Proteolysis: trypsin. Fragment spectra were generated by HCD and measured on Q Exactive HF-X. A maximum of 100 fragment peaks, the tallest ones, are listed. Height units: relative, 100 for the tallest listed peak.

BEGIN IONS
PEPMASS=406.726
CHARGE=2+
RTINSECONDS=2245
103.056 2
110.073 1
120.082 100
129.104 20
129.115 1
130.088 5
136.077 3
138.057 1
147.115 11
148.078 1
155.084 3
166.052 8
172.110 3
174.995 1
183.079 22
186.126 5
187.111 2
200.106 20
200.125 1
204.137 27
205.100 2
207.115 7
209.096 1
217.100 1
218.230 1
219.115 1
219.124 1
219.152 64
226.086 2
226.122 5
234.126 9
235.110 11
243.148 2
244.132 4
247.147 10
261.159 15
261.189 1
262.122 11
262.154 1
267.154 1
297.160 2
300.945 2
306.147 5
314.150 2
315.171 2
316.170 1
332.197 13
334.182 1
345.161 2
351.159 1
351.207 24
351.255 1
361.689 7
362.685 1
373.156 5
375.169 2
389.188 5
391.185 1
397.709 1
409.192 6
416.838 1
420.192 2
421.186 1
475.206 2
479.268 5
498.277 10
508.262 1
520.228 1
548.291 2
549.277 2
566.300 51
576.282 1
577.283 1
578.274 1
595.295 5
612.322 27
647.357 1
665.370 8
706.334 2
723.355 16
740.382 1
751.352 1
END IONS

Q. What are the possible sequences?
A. FVSFANK, 0.90

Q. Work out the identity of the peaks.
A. 147.115 [y1 +K], 261.159 [y2 +N], 332.197 [y3 +A], 479.268 [y4 +F], 566.300 [y5 +S], 665.370 [y6 +V], 247.147 [b2 +FV], 334.182 [b3 +S], 129.104 [y1-H2O], 130.088 [y1-NH3], 243.148 [y2-H2O], 244.132 [y2-NH3], 315.171 [y3-NH3], 548.291 [y5-H2O], 549.277 [y5-NH3], 647.357 [y6-H2O], 316.170 [b3-H2O], 219.152 [a2], 187.111 [internal VS], 207.115 [internal SF-CO], 217.100 [internal SF-H2O], 219.115 [internal FA], 235.110 [internal SF], 306.147 [internal SFA], 420.192 [internal SFAN], 120.082 [immonium F]
Probably co-isolated: AQNFFGK/2 at m/z 406.21, with 200.106 [b2], 204.137 [y2], 314.150 [b3], 351.207 [y3], 498.277 [y4], 612.322 [y5], 740.382 [y6]